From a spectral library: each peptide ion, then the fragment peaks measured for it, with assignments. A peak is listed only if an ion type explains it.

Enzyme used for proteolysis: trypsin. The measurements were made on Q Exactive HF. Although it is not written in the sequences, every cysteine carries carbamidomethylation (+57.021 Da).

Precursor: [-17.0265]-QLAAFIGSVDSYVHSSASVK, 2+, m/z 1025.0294
147.1133 (4) "y1" | 191.1175 (2) "AF-28 internal" | 197.1291 (1) "a2" | 219.1136 (2) "AF internal"
233.1652 (6) "FI-28 internal" | 246.1813 (2) "y2" | 261.1598 (2) "FI internal" | 268.1657 (6) "a3"
290.1505 (2) "AAF internal" | 296.1610 (44) "b3" | 318.1816 (2) "FIG internal" | 333.2144 (3) "y3"
339.2035 (22) "a4" | 367.1984 (100) "b4" | 404.2517 (2) "y4" | 486.2725 (14) "a5"
491.2839 (5) "y5" | 514.2673 (38) "b5" | 578.3159 (11) "y6" | 599.3591 (2) "a6"
627.3528 (8) "b6" | 683.3390 (1) "y13^2" | 683.8376 (2) "y13^2 isotope" | 684.3741 (5) "b7"
697.3630 (2) "y7-18" | 702.8434 (1) "y14-18^2" | 711.8491 (6) "y14^2" | 715.3751 (19) "y7"
753.3961 (1) "b8-18" | 768.3907 (6) "y15^2" | 814.4418 (6) "y8" | 841.9252 (3) "y16^2"
842.4229 (3) "y16^2 isotope" | 977.5076 (4) "y9" | 1064.5389 (9) "y10" | 1161.5527 (1) "y11-18"
1179.5645 (16) "y11" | 1278.6346 (7) "y12" | 1365.6680 (9) "y13" | 1404.6742 (5) "y14-18"
1422.6907 (45) "y14" | 1517.7587 (2) "y15-18" | 1518.7611 (2) "y15-17" | 1535.7743 (14) "y15"
1682.8453 (3) "y16" | 1683.8492 (3) "y16 isotope"
Match confidence: 0.99